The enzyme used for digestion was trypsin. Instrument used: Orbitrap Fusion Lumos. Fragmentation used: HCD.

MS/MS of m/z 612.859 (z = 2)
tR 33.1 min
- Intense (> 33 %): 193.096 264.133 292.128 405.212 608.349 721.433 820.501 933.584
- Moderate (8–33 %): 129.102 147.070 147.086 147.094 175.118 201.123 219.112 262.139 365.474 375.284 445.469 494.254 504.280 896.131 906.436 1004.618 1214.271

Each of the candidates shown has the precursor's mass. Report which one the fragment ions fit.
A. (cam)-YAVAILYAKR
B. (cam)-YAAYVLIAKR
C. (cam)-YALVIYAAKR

(cam)-YALVIYAAKR, labeled C. For the b and y ions, the match counts are 4 for A, 4 for B and 9 for C.

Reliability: highly likely, 85%
Peaks accounted for:
y1: 175.118
a1: 193.096
a2: 264.133
b2: 292.128
b3: 405.212
b4: 504.280
y5: 608.349
y6: 721.433
y7: 820.501
y8: 933.584
y9: 1004.618